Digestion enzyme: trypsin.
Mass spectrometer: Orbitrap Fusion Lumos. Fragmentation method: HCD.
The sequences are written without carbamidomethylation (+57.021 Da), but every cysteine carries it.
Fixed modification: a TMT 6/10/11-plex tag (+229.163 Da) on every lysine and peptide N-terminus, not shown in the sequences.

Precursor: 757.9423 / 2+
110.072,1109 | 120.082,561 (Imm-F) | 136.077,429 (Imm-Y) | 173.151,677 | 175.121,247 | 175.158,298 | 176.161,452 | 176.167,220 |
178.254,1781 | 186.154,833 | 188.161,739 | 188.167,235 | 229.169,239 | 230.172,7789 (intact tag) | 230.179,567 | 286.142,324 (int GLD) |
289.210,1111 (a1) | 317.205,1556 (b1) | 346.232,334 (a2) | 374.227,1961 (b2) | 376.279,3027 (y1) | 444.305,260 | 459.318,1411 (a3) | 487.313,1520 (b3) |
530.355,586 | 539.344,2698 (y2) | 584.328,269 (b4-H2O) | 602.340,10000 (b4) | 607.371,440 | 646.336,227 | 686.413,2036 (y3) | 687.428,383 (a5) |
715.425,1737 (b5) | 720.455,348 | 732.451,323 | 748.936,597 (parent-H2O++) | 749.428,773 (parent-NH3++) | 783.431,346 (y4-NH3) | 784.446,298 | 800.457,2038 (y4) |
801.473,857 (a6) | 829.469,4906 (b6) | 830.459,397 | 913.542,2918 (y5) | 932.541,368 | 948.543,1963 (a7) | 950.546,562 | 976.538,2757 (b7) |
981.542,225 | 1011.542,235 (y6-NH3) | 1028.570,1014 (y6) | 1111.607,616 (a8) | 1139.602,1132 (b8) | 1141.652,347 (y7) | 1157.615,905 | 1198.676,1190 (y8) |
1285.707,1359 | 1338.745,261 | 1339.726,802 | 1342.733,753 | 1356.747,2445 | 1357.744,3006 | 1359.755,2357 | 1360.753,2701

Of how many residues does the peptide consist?
9 residues in total.

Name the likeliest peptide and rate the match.
1. SGLDLNFYK, 99%

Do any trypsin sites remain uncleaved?
No site was missed.

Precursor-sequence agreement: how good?
Calculated m/z 757.9346 implies an error of +10.2 ppm.